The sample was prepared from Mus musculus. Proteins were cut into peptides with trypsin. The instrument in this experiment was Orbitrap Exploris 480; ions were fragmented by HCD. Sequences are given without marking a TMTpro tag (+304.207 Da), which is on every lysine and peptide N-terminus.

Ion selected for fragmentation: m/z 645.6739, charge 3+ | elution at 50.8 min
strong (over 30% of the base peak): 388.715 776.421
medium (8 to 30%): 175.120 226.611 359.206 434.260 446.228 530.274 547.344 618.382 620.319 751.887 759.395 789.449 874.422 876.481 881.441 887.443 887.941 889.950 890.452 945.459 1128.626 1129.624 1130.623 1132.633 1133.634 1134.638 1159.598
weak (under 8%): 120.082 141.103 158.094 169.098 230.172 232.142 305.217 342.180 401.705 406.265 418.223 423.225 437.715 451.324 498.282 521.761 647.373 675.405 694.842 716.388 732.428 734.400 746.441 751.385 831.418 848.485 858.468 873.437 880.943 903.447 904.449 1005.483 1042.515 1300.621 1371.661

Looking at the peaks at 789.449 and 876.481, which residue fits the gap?
A residue mass of 87.032, that of serine (S), matches the observed gap of 87.032.

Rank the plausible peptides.
ELAGGGSPADGGFRPSR
P(correct): 0.99

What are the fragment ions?
175.120 → y_1+
359.206 → y_3+
776.421 → y_7+
388.715 → y_7++
446.228 → y_8++
530.274 → y_10++
694.842 → y_15++
751.385 → y_16++
434.260 → b_1+
547.344 → b_2+
618.382 → b_3+
675.405 → b_4+
732.428 → b_5+
789.449 → b_6+
876.481 → b_7+
1159.598 → b_10+
158.094 → y_1-NH3+
342.180 → y_3-NH3+
498.282 → y_4-NH3+
759.395 → y_7-NH3+
873.437 → y_8-H2O+
874.422 → y_8-NH3+
437.715 → y_8-NH3++
945.459 → y_9-NH3+
1042.515 → y_10-NH3+
521.761 → y_10-NH3++
1300.621 → y_14-NH3+
1371.661 → y_15-NH3+
858.468 → b_7-H2O+
406.265 → a_1+
848.485 → a_7+
141.103 → int PA-CO
169.098 → int PA
418.223 → int GGFR
120.082 → immonium F
305.217 → intact tag
751.887 → y_16++ M+1

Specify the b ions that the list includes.
b1, b2, b3, b4, b5, b6, b7 and b10.

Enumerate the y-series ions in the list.
y1, y3, y7, y8, y10, y15 and y16.